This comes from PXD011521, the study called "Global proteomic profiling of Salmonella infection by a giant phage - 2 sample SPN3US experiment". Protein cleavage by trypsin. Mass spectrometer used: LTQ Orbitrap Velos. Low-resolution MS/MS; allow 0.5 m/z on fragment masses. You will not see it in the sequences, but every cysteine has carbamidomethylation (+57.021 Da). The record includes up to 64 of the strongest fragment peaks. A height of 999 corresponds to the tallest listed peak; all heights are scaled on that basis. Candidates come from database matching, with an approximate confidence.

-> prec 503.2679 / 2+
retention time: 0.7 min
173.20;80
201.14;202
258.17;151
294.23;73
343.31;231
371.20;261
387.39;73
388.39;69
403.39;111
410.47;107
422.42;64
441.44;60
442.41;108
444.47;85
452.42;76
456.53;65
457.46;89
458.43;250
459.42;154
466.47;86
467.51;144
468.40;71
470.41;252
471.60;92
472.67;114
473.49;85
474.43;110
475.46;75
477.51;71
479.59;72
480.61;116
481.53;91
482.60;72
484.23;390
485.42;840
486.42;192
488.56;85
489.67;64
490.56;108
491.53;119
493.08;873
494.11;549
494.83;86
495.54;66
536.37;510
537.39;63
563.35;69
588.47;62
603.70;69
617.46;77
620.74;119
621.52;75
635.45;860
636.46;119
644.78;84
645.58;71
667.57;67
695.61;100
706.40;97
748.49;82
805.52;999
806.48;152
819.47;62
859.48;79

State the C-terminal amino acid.
Lysine, i.e. K.

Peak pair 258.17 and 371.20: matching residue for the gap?
The gap comes to 113.03. The residue that fits is leucine or isoleucine (L/I), residue mass 113.08.

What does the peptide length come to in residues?
9 residues in total.

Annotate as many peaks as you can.
173.20 -> a2 | 201.14 -> b2 | 258.17 -> b3 | 294.23 -> y2 | 371.20 -> b4 | 403.39 -> y7 2+ | 422.42 -> y3 | 452.42 -> b5-H2O | 470.41 -> b5 | 471.60 -> b5 isotope | 536.37 -> y4 | 537.39 -> y4 isotope | 617.46 -> y5-H2O | 635.45 -> y5 | 636.46 -> y5 isotope | 748.49 -> y6 | 805.52 -> y7 | 806.48 -> y7 isotope | 859.48 -> b8

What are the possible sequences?
1. AEGLVNQFK | confident, 99%